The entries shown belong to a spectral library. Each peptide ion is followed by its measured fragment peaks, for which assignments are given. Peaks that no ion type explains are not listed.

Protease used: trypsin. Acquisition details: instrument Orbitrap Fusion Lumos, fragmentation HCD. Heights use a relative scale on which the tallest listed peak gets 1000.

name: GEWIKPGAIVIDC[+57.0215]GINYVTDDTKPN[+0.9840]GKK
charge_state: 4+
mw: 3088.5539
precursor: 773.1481
ions:
  1238.628: 78  # y23^2
  1203.634: 71  # y11
  1164.674: 48  # b11
  1104.545: 161  # y10
  1069.536: 162  # y19^2
  1051.599: 510  # b10
  1019.995: 697  # y18^2
  1011.490: 141  # y18-NH3^2
  1010.976: 52  # y18-H2O^2
  1003.498: 42  # y9
  968.506: 84  # y26^3
  963.454: 1000  # y17^2
  954.443: 128  # y17-H2O^2
  952.529: 619  # b9
  905.939: 474  # y16^2
  897.433: 57  # y16-NH3^2
  888.494: 48  # y8
  868.782: 66  # y24^3
  839.443: 253  # b8
  825.926: 336  # y15^2
  797.413: 106  # y14^2
  740.873: 261  # y13^2
  683.846: 46  # y12^2
  680.333: 113  # y18^3
  642.638: 55  # y17^3
  602.315: 43  # y11^2
  544.310: 200  # y5
  526.301: 92  # b10^2
  486.237: 86  # b4
  446.171: 40  # internal IDC[+57.0215]G
  373.152: 169  # b3
  332.229: 124  # y3
  213.159: 50  # internal IV
  187.071: 77  # b2
  185.165: 105  # internal IV-CO
  159.092: 122  # immonium W
  159.076: 70  # a2
  147.113: 44  # y1
  136.076: 59  # immonium Y
  129.103: 122  # y1-H2O
Confidence: 0.98

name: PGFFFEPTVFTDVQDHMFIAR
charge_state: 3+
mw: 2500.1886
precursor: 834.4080
ions:
  1777.881: 42  # y15 isotope
  1776.887: 32  # y15
  1578.768: 35  # y13
  1479.714: 231  # y12
  1385.656: 44  # b12
  1332.638: 177  # y11
  1231.601: 161  # y10
  1203.083: 69  # y20^2 isotope
  1202.574: 32  # y20^2
  1174.568: 58  # y19^2 isotope
  1174.070: 30  # y19^2
  1116.561: 94  # y9
  1100.526: 111  # y18^2
  1027.504: 266  # y17^2 isotope
  1027.004: 177  # y17^2
  1022.497: 34  # b9
  1017.501: 204  # y8
  953.465: 199  # y16^2
  944.463: 154  # y16-H2O^2
  923.443: 28  # b8
  889.444: 1000  # y7
  888.944: 815  # y15^2
  879.940: 90  # y15-H2O^2
  871.433: 47  # y7-H2O
  840.417: 57  # y14^2
  828.735: 78  # p-NH3^3
  789.893: 72  # y13^2
  774.413: 117  # y6
  740.352: 95  # y12^2
  725.332: 240  # b6
  697.335: 51  # a6
  666.822: 43  # y11^2
  661.321: 37  # internal PTVFTD
  637.353: 90  # y5
  596.290: 110  # b5
  558.786: 77  # y9^2
  506.310: 56  # y4
  449.220: 168  # b4
  421.224: 205  # a4
  359.241: 32  # y3
  302.151: 341  # b3
  295.144: 58  # internal FF
  277.117: 44  # internal FE
  274.154: 44  # a3
  267.149: 52  # internal FF-CO
  246.156: 57  # y2
  199.108: 36  # internal PT
  181.097: 30  # internal PT-H2O
  175.118: 48  # y1
  155.082: 223  # b2
  120.081: 97  # immonium F
Confidence: 0.99